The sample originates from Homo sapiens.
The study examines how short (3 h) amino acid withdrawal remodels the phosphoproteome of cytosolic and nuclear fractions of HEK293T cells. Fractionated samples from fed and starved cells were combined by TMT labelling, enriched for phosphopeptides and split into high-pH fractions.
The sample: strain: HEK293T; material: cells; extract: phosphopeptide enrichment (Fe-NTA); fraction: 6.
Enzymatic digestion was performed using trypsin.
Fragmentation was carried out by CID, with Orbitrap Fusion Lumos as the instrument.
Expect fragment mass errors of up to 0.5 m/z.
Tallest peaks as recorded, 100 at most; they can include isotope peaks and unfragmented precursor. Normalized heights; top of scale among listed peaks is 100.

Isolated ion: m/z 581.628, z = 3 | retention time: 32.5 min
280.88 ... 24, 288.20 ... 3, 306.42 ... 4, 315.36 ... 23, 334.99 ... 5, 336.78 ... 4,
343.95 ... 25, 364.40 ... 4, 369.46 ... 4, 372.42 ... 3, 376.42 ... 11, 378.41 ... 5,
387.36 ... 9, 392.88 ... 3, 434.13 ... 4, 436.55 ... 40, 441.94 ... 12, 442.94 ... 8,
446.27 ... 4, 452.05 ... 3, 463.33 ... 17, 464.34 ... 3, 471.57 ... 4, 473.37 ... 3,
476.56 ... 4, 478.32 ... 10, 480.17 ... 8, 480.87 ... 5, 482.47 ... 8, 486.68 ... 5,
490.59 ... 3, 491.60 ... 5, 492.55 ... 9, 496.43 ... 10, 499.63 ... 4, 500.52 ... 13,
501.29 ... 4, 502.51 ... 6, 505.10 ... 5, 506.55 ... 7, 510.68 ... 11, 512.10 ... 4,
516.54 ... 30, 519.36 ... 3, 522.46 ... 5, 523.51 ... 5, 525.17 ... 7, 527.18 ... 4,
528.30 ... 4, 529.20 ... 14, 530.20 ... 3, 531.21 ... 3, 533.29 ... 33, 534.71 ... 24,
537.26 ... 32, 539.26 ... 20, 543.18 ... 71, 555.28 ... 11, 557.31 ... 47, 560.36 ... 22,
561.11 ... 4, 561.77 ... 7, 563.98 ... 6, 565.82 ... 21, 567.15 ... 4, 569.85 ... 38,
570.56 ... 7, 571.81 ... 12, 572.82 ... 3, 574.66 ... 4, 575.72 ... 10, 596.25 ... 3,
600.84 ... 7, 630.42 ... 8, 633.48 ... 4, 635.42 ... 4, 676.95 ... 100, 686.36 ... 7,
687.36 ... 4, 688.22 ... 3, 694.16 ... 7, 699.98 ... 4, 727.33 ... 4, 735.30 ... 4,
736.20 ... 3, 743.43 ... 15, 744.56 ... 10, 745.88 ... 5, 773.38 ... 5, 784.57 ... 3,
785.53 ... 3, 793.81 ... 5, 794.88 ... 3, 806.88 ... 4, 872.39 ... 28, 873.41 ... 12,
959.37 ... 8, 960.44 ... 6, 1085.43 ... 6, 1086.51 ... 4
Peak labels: 376.42 -> y1, 463.33 -> y2, 560.36 -> y3, 280.88 -> y3++, 727.33 -> y4, 478.32 -> b2, 743.43 -> b5, 872.39 -> b6, 315.36 -> y4-H3PO4++, 686.36 -> y5-H3PO4, 343.95 -> y5-H3PO4++, 387.36 -> y6-H3PO4++, 557.31 -> b3-H2O, 543.18 -> b9-H3PO4++, 436.55 -> y6++ or b6++, 464.34 -> y2 isotope, 687.36 -> y5-H3PO4 isotope, 873.41 -> b6 isotope
What it could be:
1. [TMT6plex]-FTPPAESGS[Phospho]PSK[TMT6plex] | almost certain
Formula: C69[13C]8H122N15[15N]2O26P
Monoisotopic mass: 1741.8694 Da
Backbone bonds with an ion: 7 of 11
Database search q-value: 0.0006
Source protein: Ras-associated and pleckstrin homology domains-containing protein 1 (RAPH1, Q70E73)
Protein's organism: Homo sapiens
Precursor neutral mass: 1741.862 Da
Residues whose order the peaks leave open: F1-T2, P3-A5, S7-G8